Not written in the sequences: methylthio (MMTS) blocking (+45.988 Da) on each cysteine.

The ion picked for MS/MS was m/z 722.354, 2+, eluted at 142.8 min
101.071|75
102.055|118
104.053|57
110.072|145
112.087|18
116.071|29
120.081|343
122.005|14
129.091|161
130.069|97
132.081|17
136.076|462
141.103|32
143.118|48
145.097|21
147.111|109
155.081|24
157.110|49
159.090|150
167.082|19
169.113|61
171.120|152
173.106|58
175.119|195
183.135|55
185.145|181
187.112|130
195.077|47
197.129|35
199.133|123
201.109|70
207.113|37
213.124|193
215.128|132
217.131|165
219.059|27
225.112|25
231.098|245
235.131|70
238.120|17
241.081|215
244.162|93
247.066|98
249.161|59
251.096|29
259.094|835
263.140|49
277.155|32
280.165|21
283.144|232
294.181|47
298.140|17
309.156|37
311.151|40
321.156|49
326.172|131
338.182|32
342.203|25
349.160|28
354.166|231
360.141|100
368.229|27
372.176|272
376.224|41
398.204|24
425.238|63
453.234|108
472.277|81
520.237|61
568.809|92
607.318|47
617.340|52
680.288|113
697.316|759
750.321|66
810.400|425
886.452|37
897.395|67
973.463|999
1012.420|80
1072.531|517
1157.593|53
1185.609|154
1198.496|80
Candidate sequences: {"EEIVYLPCIYR": "confident"}
Elemental formula: C66H102N14O18S2; Calculated monoisotopic mass: 1442.6938 Da; Matched intensity: 57%; Taxon: Gallus gallus; Precursor neutral mass: 1442.693 Da
Fragment ions: 973.463 y7 | 259.094 b2 | 697.316 y5 | 1072.531 y8 | 136.076 imm(Y) | 810.400 y6 | 372.176 b3 | 231.098 a2 | 354.166 b3-H2O | 241.081 b2-H2O | 175.119 y1 | 1185.609 y9 | 102.055 a1 | 680.288 y5-NH3 | 453.234 b4-H2O | 360.141 int(LPC) | 249.161 int(YL-CO) | 321.156 y2-NH3 | 263.140 int(VY) | 376.224 int(IVY) | 338.182 y2 | 277.155 int(YL) | 349.160 y5²⁺ | 342.203 int(EIV) | 112.087 imm(R-NH3)

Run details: The sample under study is from Gallus gallus. Sample details: strain: specific-pathogen-free White Leghorn; material: spleen; time: 4 days post-infection. The proteins were cleaved with trypsin. The experiment used Q Exactive as its mass spectrometer.